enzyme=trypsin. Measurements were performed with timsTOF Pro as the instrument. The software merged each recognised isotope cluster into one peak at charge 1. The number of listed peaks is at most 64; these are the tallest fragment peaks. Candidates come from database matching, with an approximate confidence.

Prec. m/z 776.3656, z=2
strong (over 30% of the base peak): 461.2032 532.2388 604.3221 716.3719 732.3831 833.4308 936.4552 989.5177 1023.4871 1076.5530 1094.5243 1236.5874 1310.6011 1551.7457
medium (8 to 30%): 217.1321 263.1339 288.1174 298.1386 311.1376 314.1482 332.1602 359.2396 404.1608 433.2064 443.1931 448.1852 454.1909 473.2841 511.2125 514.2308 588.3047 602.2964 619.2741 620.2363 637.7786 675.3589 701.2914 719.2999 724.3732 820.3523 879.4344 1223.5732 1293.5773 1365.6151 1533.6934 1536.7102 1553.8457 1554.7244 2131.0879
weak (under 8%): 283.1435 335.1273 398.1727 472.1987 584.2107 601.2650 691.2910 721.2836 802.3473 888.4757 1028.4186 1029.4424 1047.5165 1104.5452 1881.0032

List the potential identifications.
DTVC(cam)SGVTGAMNLAR (secure)

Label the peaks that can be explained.
298.1386 is b3-H2O | 359.2396 is y3 | 404.1608 is internal VC(cam)SG | 448.1852 is internal TVC(cam)S | 473.2841 is y4 | 604.3221 is y5 | 620.2363 is b6 | 675.3589 is y6 | 701.2914 is b7-H2O | 719.2999 is b7 | 732.3831 is y7 | 802.3473 is b8-H2O | 820.3523 is b8 | 833.4308 is y8 | 989.5177 is y10 | 1076.5530 is y11 | 1236.5874 is y12